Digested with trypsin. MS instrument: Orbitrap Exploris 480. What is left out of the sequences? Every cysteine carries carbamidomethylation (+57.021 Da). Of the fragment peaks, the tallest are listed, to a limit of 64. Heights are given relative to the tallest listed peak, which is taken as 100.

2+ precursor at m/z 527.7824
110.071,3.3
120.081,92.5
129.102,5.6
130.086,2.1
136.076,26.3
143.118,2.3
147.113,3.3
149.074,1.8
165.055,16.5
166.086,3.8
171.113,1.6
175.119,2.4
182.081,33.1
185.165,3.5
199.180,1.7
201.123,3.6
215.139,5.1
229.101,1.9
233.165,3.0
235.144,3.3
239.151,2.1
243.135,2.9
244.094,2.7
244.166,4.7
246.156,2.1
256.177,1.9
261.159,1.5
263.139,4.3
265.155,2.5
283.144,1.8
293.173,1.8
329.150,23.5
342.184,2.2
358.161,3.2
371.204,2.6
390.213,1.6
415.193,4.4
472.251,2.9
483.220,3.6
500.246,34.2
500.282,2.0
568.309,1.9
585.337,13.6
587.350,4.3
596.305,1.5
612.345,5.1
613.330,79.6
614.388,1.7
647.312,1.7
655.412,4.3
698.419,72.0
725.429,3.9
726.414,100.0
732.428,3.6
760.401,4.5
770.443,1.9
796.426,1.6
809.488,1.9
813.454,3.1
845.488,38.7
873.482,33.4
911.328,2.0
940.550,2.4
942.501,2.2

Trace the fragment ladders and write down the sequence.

The neutral mass of the precursor (m/z 527.7824, 2+) is 1053.550 Da.

b ions, from the N-terminus, starting at a proton (1.007):
b2 256.177: +255.170 = maybe R + V; order not shown
b3 371.204: +115.027 = D
b4 500.246: +129.042 = E
b5 613.330: +113.084 = L/I
b6 726.414: +113.084 = L/I
b7 873.482: +147.068 = F
From the end of the b ladder to the whole peptide (MH+, less water): 163.06 = Y

Sequence with mass gaps: {255.170}DELLFY. Read L as L or I.

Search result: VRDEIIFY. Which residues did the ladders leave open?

255.170 = VR (calculated 255.170)
The whole peptide comes to 1053.549 Da, against 1053.550 measured.

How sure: 99%
Peak annotations:
mz,ion
182.08,y1
329.15,y2
256.18,b2
371.20,b3
500.25,b4
613.33,b5
726.41,b6
873.48,b7
239.15,b2-NH3
483.22,b4-NH3
596.31,b5-NH3
472.25,a4
585.34,a5
698.42,a6
845.49,a7
215.14,EI-CO internal
233.17,IF-CO internal
243.14,EI internal
261.16,IF internal
358.16,DEI internal
120.08,imm F
136.08,imm Y